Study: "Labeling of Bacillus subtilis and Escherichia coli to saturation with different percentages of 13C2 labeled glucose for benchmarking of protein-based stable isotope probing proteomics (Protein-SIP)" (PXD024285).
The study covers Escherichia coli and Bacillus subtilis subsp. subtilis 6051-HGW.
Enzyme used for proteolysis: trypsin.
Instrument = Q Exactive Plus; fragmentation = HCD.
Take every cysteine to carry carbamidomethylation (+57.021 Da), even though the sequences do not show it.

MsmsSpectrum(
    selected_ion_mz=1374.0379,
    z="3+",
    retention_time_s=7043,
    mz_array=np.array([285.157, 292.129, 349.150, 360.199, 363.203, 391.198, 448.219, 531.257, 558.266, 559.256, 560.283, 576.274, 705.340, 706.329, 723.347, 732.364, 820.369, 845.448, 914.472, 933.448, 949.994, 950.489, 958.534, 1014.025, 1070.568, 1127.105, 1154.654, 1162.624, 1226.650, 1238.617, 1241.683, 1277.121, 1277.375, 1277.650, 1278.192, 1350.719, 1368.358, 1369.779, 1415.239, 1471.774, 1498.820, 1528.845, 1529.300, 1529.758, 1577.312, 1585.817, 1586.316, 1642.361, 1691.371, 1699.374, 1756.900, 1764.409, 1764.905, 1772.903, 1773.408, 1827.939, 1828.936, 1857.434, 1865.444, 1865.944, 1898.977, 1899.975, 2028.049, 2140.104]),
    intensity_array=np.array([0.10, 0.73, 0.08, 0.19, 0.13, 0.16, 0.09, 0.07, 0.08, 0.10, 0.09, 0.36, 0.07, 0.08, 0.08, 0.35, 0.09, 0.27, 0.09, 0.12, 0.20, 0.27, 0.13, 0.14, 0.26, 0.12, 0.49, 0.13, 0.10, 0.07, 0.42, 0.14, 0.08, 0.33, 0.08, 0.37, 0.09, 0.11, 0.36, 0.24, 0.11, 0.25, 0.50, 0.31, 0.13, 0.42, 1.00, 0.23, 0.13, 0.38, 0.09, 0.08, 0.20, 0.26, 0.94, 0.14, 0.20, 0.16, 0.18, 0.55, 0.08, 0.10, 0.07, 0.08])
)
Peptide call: GYAVGQFNLNNLEFTQAILQAAEEEKSPVILGVSEGAGR
P(correct): 99%
Mods: none | Elemental formula: C182H287N49O60 | Calculated monoisotopic mass: 4119.0913 Da | Bond coverage: 27 of 38 | Source protein: Probable fructose-bisphosphate aldolase (fbaA, P13243) | Protein positions: 17-55 | Stretches of unproven order: G1-A3, F14-T15, P28-V29, G32-V33, S34-E35, G36-R39
Fragment ions: 1586.316: y30++ isotope; 1773.408: b33++ isotope; 292.129: b3+; 1865.944: y35++ isotope; 1154.654: y12+; 1585.817: y30++; 1241.683: y13+; 1699.374: y32++; 1350.719: y26++; 576.274: b6+; 1415.239: y27++; 732.364: y8+; 845.448: y9+; 950.489: y19++ isotope; 1070.568: y21++; 1772.903: b33++; 1471.774: y28++; 1642.361: y31++; 949.994: y19++; 1764.905: b33-NH3++ isotope; 1828.936: y18+ isotope; 360.199: y4+; 1865.444: y35++; 391.198: b4+; 1014.025: y20++; 1827.939: y18+; 1577.312: y30-NH3++; 958.534: y10+; 363.203: a4+; 1162.624: y23++; 933.448: b9-NH3+; 1127.105: y22++; 1498.820: y15+; 1369.779: y14+; 1226.650: y24++; 1899.975: y19+ isotope; 285.157: internal-VGQ; 559.256: b6-NH3+; 448.219: b5+; 1368.358: precursor-NH3+++; 914.472: y18++; 820.369: b8-NH3+; 1756.900: y17+; 2140.104: y21+; 1764.409: b33-NH3++; 723.347: b7+; 558.266: b6-H2O+; 1898.977: y19+; 705.340: b7-H2O+